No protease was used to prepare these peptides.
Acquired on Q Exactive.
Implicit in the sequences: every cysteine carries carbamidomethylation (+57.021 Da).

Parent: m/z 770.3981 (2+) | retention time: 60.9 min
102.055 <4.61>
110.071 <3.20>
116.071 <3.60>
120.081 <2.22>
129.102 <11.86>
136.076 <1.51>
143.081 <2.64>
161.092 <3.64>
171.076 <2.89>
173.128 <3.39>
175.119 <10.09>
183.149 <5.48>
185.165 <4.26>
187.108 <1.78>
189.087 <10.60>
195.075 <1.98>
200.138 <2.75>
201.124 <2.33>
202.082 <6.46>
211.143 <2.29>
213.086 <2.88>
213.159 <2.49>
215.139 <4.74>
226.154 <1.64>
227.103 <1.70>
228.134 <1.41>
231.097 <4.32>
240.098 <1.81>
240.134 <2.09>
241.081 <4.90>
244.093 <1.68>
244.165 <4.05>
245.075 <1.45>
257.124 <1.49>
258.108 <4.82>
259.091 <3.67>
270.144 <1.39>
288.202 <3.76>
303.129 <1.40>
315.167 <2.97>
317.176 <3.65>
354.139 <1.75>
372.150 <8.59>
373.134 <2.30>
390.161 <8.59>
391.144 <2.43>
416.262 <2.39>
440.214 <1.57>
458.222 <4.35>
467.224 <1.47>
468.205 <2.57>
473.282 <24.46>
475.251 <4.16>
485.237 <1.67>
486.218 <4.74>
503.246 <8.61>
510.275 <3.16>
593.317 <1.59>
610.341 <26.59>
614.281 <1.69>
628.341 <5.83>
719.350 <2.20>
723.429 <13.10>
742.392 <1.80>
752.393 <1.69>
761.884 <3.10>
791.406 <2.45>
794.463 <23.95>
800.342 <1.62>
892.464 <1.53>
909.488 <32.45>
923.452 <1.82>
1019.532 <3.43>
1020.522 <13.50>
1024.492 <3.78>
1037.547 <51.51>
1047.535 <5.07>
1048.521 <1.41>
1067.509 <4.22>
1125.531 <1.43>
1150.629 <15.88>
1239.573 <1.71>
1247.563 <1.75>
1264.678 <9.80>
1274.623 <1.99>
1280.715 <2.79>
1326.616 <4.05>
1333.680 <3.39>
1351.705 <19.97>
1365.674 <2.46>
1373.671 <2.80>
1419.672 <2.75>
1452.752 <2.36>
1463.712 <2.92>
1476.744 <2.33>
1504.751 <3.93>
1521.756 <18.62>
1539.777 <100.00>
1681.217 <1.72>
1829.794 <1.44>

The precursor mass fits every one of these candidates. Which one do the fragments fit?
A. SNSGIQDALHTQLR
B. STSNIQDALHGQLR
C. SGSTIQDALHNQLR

STSNIQDALHGQLR, choice B. b and y ions that find a matching peak: 6 for A, 18 for B and 5 for C.

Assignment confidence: 0.99
What each peak is:
175.119 y(1)
288.202 y(2)
416.262 y(3)
473.282 y(4)
610.341 y(5)
723.429 y(6)
794.463 y(7)
909.488 y(8)
1037.547 y(9)
1150.629 y(10)
1264.678 y(11)
1351.705 y(12)
1452.752 y(13)
189.087 b(2)
390.161 b(4)
503.246 b(5)
1067.509 b(10)
1365.674 b(13)
593.317 y(5)-NH3
892.464 y(8)-NH3
1019.532 y(9)-H2O
1020.522 y(9)-NH3
510.275 y(9)-H2O++
171.076 b(2)-H2O
258.108 b(3)-H2O
372.150 b(4)-H2O
373.134 b(4)-NH3
485.237 b(5)-H2O
486.218 b(5)-NH3
614.281 b(6)-NH3
800.342 b(8)-NH3
161.092 a(2)
475.251 a(5)
761.884 prec-NH3++
1539.777 prec
200.138 int(NI-CO)
202.082 int(SN)
228.134 int(NI)
244.093 int(QD)
303.129 int(TSN)
315.167 int(SNI)
110.071 imm H